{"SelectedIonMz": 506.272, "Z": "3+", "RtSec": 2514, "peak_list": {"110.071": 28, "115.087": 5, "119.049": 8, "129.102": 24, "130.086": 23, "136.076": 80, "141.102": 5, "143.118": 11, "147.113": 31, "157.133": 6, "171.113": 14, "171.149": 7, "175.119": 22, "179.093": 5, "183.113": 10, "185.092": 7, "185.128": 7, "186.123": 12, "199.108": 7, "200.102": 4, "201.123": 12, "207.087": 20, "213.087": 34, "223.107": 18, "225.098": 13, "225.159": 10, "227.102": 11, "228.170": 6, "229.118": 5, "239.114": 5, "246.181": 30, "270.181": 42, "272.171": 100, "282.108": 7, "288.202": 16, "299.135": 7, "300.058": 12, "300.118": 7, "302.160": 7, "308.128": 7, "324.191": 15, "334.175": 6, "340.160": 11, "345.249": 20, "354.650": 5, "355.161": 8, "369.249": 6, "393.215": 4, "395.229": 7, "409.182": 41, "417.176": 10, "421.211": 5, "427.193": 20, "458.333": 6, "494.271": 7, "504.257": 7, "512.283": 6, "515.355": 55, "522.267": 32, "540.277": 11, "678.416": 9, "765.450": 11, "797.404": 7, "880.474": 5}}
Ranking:
#1 TTHSIPDSYGIVVK, probability 99%
Calculated mass: 1515.7933 Da; Bonds covered: 11 of 13; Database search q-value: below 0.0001; Protein match: Ribonuclease J (rnjA, A0A0B6AD46); Position in protein: 140-153; Measured neutral mass: 1515.794 Da; Residues whose order the peaks leave open: T1-H3
Peak annotations:
- 136.076: Imm-Y
- 515.355: y5+
- 270.181: int GIV
- 409.182: b4-H2O+
- 213.087: int PD
- 522.267: b5-H2O+
- 147.113: y1+
- 246.181: y2+
- 110.071: Imm-H
- 129.102: y1-H2O+
- 130.086: y1-NH3+
- 345.249: y3+
- 427.193: b4+
- 207.087: int HS-H2O
- 171.113: int GI
- 225.098: int HS
- 201.123: int SI
- 340.160: b3+
- 143.118: int GI-CO
- 540.277: b5+
- 765.450: y7+
- 183.113: int SI-H2O
- 678.416: y6+
- 300.118: int PDS
- 185.092: b2-H2O+
- 282.108: int PDS-H2O
- 228.170: y2-H2O+
- 334.175: int YGI
- 369.249: int GIVV
- 512.283: a5+
- 458.333: y4+
- 880.474: y8+
- 239.114: int TH

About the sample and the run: Organism(s): Priestia megaterium NBRC 15308 = ATCC 14581. Sample conditions: strain: NBRC 15308 (ATCC 14581). The protein sample was treated with trypsin for digestion. The instrument was Q Exactive.